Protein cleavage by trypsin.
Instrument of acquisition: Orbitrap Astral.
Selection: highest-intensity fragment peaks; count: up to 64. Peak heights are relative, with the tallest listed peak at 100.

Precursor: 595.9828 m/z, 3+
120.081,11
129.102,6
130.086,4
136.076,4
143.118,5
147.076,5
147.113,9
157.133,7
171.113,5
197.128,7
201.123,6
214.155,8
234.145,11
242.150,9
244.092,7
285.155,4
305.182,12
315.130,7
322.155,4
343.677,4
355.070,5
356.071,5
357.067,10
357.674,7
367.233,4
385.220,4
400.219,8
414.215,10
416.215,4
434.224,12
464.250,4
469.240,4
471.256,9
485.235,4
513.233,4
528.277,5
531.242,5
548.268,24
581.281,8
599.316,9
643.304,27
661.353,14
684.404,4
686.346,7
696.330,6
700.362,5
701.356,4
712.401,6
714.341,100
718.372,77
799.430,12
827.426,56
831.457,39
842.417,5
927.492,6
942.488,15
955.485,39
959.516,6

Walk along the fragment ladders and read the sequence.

Since the precursor at m/z 595.9828 has charge 3+, its neutral mass is 1784.927 Da.

y series, C-terminal residue first, counted from water plus a proton (19.018):
y1 147.113: +128.095 = K
y2 234.145: +87.032 = S
y3 305.182: +71.037 = A
y4 434.224: +129.042 = E
y5 548.268: +114.044 = N
y6 661.353: +113.085 = L/I
y7 718.372: +57.019 = G
y8 831.457: +113.085 = L/I
y9 959.516: +128.059 = Q
Delta mass, final y ion to intact peptide (MH+): 826.42 = unidentified residues

The b ladder begins at 1.007 (a proton) and is read from the N-terminus:
b? 385.220: +384.213 = unidentified residues
b? 643.304: +258.084 = possibly E + E
b? 714.341: +71.037 = A
b? 827.426: +113.085 = L/I
b? 955.485: +128.059 = Q

Partial sequence: <gap 384.213><gap 258.084>ALQLGLNEASK. L is written for L/I.

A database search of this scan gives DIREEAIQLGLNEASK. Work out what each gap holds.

DIR weighs 384.212, for the gap of 384.213.
EE weighs 258.085, for the gap of 258.084.
Its calculated mass is 1784.927 Da, and the precursor gives 1784.927.

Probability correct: 99%
Peak assignments: {"714.34": "b(6)+", "718.37": "y(7)+", "827.43": "b(7)+", "831.46": "y(8)+", "955.49": "b(8)+", "643.30": "b(5)+", "548.27": "y(5)+", "942.49": "y(9)-NH3+", "661.35": "y(6)+", "305.18": "y(3)+", "799.43": "a(7)+", "434.22": "y(4)+", "234.15": "y(2)+", "414.22": "b(7)++", "242.15": "internal-IQ", "471.26": "y(9)-H2O++", "147.11": "y(1)+", "214.16": "internal-IQ-CO", "357.67": "b(6)++", "244.09": "internal-NE", "315.13": "internal-NEA", "686.35": "a(6)+", "696.33": "b(6)-H2O+", "927.49": "a(8)+", "201.12": "a(2)+", "959.52": "y(9)+", "129.10": "y(1)-H2O+", "171.11": "internal-LG", "143.12": "internal-LG-CO", "528.28": "internal-IREE", "531.24": "y(5)-NH3+", "700.36": "y(7)-H2O+", "416.22": "y(4)-H2O+", "322.16": "b(5)++", "469.24": "b(8)-H2O++", "385.22": "b(3)+", "285.16": "internal-GLN", "130.09": "y(1)-NH3+"}